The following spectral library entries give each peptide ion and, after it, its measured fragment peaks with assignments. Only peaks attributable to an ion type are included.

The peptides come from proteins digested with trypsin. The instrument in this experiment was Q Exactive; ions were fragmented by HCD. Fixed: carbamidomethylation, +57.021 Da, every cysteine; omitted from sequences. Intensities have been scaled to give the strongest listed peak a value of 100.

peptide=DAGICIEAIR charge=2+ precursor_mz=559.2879
84.0449 4 E-H2O immonium
86.0970 100 L/I immonium
88.0398 8 a1
102.0553 4 E immonium
133.0431 14 C(cam) immonium
143.1179 36 int GI-CO
157.1336 6 int AI-CO
158.0924 3 y1-NH3
159.0764 36 a2
171.1127 8 int GI
175.1189 23 y1
185.1284 6 int AI
187.0713 39 b2
244.0927 66 b3
246.1270 11 int IC-CO
271.1760 3 y2-NH3
274.1219 8 int IC
288.2028 4 y2
314.1707 3 int IEA
329.1817 11 a4
331.1436 4 int GIC
357.1765 6 b4
359.2398 14 y3
381.2023 7 y6++
403.1645 4 int CIE
474.2014 5 int CIEA
488.2825 25 y4
601.3666 25 y5
744.3669 3 y6-NH3
761.3967 88 y6
874.4807 6 y7
931.5026 16 y8
Probability correct: 0.99

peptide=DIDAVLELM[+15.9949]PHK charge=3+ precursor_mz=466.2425
102.0552 5 E immonium
104.0532 3 M immonium
110.0715 3 H immonium
129.1023 7 y1-H2O
130.0864 5 y1-NH3
143.1178 7 int AV-CO
147.1127 9 y1
159.0763 12 int DA-CO
171.1126 3 int AV
185.1647 6 int VL-CO
187.0713 24 int DA
201.1233 100 a2
207.1238 2 int PH-CO
213.1599 4 int VL
215.1388 4 int LE-CO
229.1181 8 b2
235.1188 7 int PH
243.1340 4 int LE
266.1611 3 y2-H2O
284.1714 5 y2
286.1392 15 int DAV
344.1455 2 b3
363.2140 3 y3-H2O
381.2243 19 y3
399.2238 2 int IDAV
442.2387 3 y7++
528.2605 2 y4
577.3445 2 y5-CH4SO
641.3441 8 y5
706.3871 5 y6-CH4SO
752.3773 2 y6-H2O
770.3857 11 y6
819.4729 9 y7-CH4SO
883.4698 12 y7
918.5370 2 y8-CH4SO
Probability correct: 0.99

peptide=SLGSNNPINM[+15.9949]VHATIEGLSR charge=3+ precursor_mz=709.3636
171.1128 4 int LG
173.1285 100 a2
175.1189 12 y1
183.1127 4 b2-H2O
183.1495 16 int PI-CO
184.0715 8 int SN-H2O
201.1234 39 b2
202.0821 4 int SN
211.1444 7 int PI
212.1031 12 int NP
215.1394 4 int TI
228.1342 4 int IN
229.0930 7 int NN
240.1346 4 b3-H2O
243.1340 4 int IE
258.1449 10 b3
262.0854 4 int NM[+15.9949]
262.1513 9 y2
325.1867 12 int NPI
432.2568 15 y4
472.2231 8 int PINM[+15.9949]
492.2687 4 y9++
556.2366 8 b6-NH3
561.3012 15 y5
571.2892 4 int PINM[+15.9949]V
640.3406 9 y12-CH4SO++
672.3407 27 y12++
674.3828 9 y6
728.8822 8 y13++
729.3831 8 y13++ isotope
745.4090 44 y14-CH4SO++
775.4308 23 y7
777.4078 52 y14++
777.9097 57 y14++ isotope
834.4305 10 y15++
846.4688 31 y8
931.4823 8 y18-CH4SO++
931.9813 12 y18-CH4SO++ isotope
963.4767 10 y18++
983.5270 40 y9
1082.5986 13 y10
1279.6833 8 y12-CH4SO
1343.6674 7 y12
Probability correct: 0.99

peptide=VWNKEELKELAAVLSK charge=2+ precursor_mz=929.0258
129.1022 87 y1-H2O
130.0861 21 y1-NH3
147.1125 33 y1
159.0914 22 W immonium
171.1123 12 int AV
185.1647 17 int VL-CO
213.1595 16 int VL
216.1338 20 y2-H2O
234.1444 100 y2
243.1446 40 int NK
258.1594 49 a2
286.1544 68 b2
301.1292 19 int WN
347.2283 79 y3
372.1886 14 int NKE
400.1979 21 b3
446.2972 24 y4
517.3342 23 y5
588.3712 20 y6
639.3242 12 b5-H2O
657.3318 22 b5
701.4555 15 y7
706.3825 14 b12++
706.8829 21 b12++ isotope
729.4299 11 y13++
729.9316 14 y13++ isotope
786.3765 21 b6
786.4521 18 y14++
786.9547 32 y14++ isotope
830.4977 21 y8
879.4907 11 y15++
899.4621 26 b7
920.5212 12 precursor-NH3++
921.0172 16 precursor-NH3++ isotope
958.5944 22 y9
1071.6755 17 y10
1200.7200 21 y11
1329.7640 22 y12
1330.7659 34 y12 isotope
1411.7538 12 b12
1412.7620 19 b12 isotope
1510.8301 14 b13
1511.8313 19 b13 isotope
Probability correct: 0.99